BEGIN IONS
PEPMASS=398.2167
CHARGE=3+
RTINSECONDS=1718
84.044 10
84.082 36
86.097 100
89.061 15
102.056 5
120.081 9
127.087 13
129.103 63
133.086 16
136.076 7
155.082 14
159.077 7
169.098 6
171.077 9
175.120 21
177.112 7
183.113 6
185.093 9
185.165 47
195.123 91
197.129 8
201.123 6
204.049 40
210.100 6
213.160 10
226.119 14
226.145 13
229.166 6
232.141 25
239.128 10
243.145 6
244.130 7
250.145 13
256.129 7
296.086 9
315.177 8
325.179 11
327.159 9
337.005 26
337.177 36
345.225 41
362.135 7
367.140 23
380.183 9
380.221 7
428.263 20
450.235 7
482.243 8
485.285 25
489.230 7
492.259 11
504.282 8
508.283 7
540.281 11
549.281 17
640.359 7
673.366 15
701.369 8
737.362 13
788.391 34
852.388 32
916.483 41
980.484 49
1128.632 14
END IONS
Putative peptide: LVKDSTGM[Oxidation]LGR
Estimated probability: 99%
Modified residues: oxidation on M8
Formula: C49H89N15O17S
Share of listed intensity explained: 47%
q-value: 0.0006
Organism: Homo sapiens
Order not shown by the fragments: S5-T6
Peak annotations: imm. K-NH3 84.082, imm. L/I 86.097, y1 175.120, a2 185.165, b2 213.160, y2 232.141, y3 345.225, y4-CH4SO 428.263, y5-CH4SO 485.285, y4 492.259, y10-CH4SO 2+ 508.283, y10 2+ 540.281, y5 549.281, y7-CH4SO 673.366, y7 737.362, y8-CH4SO 788.391, y8 852.388, y9-CH4SO 916.483, y9 980.484

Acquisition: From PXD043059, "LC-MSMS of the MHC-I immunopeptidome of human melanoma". Organism(s): Homo sapiens. Experimental condition: extract: MHC class I immunoprecipitated peptides. No enzymatic digestion preceded the measurement of these peptides. Tandem mass spectra were obtained on orbitrap.